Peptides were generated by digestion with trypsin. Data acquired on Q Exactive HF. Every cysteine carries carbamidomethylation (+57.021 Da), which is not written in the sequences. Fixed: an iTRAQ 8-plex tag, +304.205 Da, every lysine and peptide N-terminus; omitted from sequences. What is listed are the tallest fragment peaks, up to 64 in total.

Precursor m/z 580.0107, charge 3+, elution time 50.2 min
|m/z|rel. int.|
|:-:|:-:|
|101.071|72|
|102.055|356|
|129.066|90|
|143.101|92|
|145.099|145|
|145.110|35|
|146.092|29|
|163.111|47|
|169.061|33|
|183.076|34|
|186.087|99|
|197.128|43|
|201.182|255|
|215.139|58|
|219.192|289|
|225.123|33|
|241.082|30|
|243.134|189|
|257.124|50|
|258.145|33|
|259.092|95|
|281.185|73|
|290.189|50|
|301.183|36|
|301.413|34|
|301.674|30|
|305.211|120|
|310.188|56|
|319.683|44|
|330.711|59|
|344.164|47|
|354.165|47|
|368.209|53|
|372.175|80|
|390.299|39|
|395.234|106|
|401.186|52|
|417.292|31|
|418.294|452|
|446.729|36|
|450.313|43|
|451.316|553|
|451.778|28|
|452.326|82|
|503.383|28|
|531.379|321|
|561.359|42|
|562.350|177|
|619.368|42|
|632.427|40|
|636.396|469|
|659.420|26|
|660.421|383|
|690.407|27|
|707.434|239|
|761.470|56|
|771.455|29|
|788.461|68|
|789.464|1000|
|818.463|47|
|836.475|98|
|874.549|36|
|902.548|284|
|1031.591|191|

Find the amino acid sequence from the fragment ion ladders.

Precursor m/z 580.0107 at 3+ works out to 1737.010 Da neutral mass.

Starting from water plus a proton (19.018), the y series reads from the C-terminus:
y1 451.316: +432.298 = K(+304.21)
y3 636.396: +185.080 = a gap consistent with A + N, or G + Q
y4 707.434: +71.038 = A
y5 836.475: +129.041 = E
From the last y ion to the intact peptide (MH+): 901.54 = a stretch that the mass alone does not identify

Series: b; read from: N-terminus; start: a proton (1.007):
b1 418.294: +417.287 = L/I with the terminal +304.21
b2 531.379: +113.085 = L/I
b3 660.421: +129.042 = E
b4 789.464: +129.043 = E
b5 902.548: +113.084 = L/I
b6 1031.591: +129.043 = E

Reading, N- to C-terminus: LLEELEA[185.080 Da]K (unresolved stretches are given as masses). L is written for L/I.

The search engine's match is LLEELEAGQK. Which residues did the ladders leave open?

185.080: GQ, 185.080 by calculation
Calculated mass 1737.013 Da; observed 1737.010 Da.

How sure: high, 99%
Fragment annotation: y1 451.316; y2(2+) 290.189; y3 636.396; y4 707.434; y5 836.475; b1 418.294; b2 531.379; b3 660.421; b4 789.464; b5 902.548; b6 1031.591; y2-17 562.350; y3-17 619.368; y3-17(2+) 310.188; y4-17 690.407; y5-18 818.463; b4-18 771.455; a1 390.299; a2 503.383; a3 632.427; a4 761.470; a5 874.549; internal AG 129.066; internal GQ 186.087; internal LE-28 215.139; internal LE-18 225.123; internal EE-18 241.082; internal LE 243.134; internal AGQ 257.124; internal EE 259.092; internal LEE-18 354.165; internal LEE 372.175; imm Q 101.071; imm E 102.055; intact tag 305.211